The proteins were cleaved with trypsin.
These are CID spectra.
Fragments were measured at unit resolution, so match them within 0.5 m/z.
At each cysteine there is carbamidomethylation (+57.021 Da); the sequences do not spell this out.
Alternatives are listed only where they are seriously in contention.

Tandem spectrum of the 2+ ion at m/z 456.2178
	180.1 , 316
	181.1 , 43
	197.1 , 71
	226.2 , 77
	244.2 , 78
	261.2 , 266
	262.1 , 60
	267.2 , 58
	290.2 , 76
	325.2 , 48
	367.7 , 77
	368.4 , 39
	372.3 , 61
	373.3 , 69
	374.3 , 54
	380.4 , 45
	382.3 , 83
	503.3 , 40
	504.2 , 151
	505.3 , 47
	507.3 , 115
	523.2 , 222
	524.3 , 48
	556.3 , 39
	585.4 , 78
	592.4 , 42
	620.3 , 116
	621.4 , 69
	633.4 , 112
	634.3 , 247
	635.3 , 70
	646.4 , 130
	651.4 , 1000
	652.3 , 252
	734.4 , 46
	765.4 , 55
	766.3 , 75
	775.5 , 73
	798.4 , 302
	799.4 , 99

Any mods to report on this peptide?
Yes. Modification list: oxidation on M2.

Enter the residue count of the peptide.
The peptide has 7 residues.

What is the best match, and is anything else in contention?
IM(+15.99)QDFNK
Estimated probability: 99%
Also possible: none

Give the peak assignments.
523.2	y4+
651.4	y5+
798.4	y6+
504.2	b4+
765.4	b6+
372.3	b3-NH3+
261.2	b2+ or y2+
633.4	y5-H2O+ or b5-H2O+
634.3	b5-NH3+ or y5-NH3+
524.3	y4+ isotope
652.3	y5+ isotope
799.4	y6+ isotope

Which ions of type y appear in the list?
y4, y5 and y6.

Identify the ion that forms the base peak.
The ion y5+ gives the peak at m/z 651.4; it corresponds to the last 5 residues (QDFNK), charge 1+.